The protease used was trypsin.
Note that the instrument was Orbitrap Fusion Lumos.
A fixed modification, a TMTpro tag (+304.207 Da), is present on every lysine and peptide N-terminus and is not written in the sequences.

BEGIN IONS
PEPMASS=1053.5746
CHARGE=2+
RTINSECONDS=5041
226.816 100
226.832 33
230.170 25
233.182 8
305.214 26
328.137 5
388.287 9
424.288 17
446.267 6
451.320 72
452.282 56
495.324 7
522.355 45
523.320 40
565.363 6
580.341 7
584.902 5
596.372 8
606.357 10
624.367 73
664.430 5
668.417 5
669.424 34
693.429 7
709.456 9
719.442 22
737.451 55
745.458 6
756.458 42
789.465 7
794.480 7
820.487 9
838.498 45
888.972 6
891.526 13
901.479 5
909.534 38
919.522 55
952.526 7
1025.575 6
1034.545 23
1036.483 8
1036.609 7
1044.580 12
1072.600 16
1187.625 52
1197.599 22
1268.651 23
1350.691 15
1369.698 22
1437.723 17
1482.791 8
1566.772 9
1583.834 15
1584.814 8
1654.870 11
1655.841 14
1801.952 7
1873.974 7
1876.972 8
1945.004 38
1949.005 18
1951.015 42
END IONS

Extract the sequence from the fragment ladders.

Precursor record: m/z 1053.5746 | charge 2+ | neutral mass 2105.135 Da.

Take water plus a proton (19.018) as the start and read the y series from the C-terminus:
y1 451.320: +432.302 = K(+304.21)
y2 522.355: +71.035 = A
y3 669.424: +147.069 = F
y4 756.458: +87.034 = S
y5 919.522: +163.064 = Y
y6 1034.545: +115.023 = D
y7 1197.599: +163.054 = Y
y8 1268.651: +71.052 = A
y9 1369.698: +101.047 = T
y10 1482.791: +113.093 = L/I
y11 1583.834: +101.043 = T
y12 1654.870: +71.036 = A
Last y ion to whole peptide (MH+): 451.27 = F with the terminal +304.21

Take a proton (1.007) as the start and read the b series from the N-terminus:
b1 452.282: +451.275 = F with the terminal +304.21
b2 523.320: +71.038 = A
b3 624.367: +101.047 = T
b4 737.451: +113.084 = L/I
b5 838.498: +101.047 = T
b6 909.534: +71.036 = A
b7 1072.600: +163.066 = Y
b8 1187.625: +115.025 = D
b9 1350.691: +163.066 = Y
b10 1437.723: +87.032 = S
b12 1655.841: +218.118 = a gap, perhaps A + F
Remaining mass between the last b ion and MH+ - H2O: 432.29 = K(+304.21)

Peptide: FATITAYDYSFAK | calculated mass: 2105.133 Da. Telling L from I takes more than these masses.

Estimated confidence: confident
Explained peaks:
451.320,y1
522.355,y2
669.424,y3
756.458,y4
919.522,y5
1034.545,y6
1197.599,y7
1268.651,y8
1369.698,y9
1482.791,y10
1583.834,y11
1654.870,y12
452.282,b1
523.320,b2
624.367,b3
737.451,b4
838.498,b5
909.534,b6
1072.600,b7
1187.625,b8
1350.691,b9
1437.723,b10
1655.841,b12
606.357,b3-H2O
719.442,b4-H2O
820.487,b5-H2O
891.526,b6-H2O
1566.772,b11-H2O
424.288,a1
495.324,a2
596.372,a3
709.456,a4
1044.580,precursor-H2O^2
305.214,tag ion